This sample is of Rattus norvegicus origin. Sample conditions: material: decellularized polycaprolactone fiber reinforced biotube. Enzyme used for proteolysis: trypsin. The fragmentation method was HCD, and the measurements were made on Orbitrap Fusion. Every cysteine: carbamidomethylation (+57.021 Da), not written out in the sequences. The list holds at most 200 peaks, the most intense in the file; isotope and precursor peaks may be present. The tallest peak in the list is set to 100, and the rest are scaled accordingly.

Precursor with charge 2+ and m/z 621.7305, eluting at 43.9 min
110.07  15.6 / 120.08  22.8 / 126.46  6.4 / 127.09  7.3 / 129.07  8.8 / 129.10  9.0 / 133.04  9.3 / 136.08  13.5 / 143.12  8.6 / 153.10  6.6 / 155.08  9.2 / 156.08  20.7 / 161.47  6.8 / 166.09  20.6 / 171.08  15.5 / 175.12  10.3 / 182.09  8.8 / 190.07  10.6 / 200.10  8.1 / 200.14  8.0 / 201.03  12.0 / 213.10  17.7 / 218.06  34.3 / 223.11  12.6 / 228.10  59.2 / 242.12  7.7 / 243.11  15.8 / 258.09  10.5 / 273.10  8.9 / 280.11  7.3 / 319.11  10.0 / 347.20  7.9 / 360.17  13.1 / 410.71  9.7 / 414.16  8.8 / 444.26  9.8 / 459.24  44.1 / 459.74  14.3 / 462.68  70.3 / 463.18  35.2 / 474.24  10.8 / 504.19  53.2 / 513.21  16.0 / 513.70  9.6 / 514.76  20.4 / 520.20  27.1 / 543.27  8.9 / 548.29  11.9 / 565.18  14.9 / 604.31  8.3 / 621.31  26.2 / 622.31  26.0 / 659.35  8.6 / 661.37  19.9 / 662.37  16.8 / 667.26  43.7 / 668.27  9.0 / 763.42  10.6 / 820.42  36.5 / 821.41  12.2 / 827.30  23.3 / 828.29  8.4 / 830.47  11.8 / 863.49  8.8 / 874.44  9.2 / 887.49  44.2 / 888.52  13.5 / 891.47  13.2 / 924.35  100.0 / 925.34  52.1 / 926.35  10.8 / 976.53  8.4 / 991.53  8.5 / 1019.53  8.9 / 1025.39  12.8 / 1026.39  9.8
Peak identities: 156.08: y(1) +H | 213.10: y(2) +G | 360.17: y(3) +F | 520.20: y(4) +C | 667.26: y(5) +F | 827.30: y(6) +C | 414.16: y(6)^2 | 924.35: y(7) +P | 462.68: y(7)^2 | 1025.39: y(8) +T | 513.21: y(8)^2 | 218.06: b(2) +GC | 319.11: b(3) +T | 504.19: y(8)-18^2 | 190.07: a(2) | 258.09: int PC | 110.07: immonium H | 120.08: immonium F | 133.04: immonium C(cam) | 463.18: y(7)^2+i | 1026.39: y(8)+i
Suggested sequence: GCTPCFCFGH
Posterior probability: 0.99
Mods: only the fixed ones | Calculated monoisotopic mass: 1241.4416 Da | Share of listed intensity explained: 41% | Cleavages seen: 8 of 9 | From protein: Laminin subunit gamma-1 (Lamc1, F1MAA7) | Stretches of unproven order: G1-C2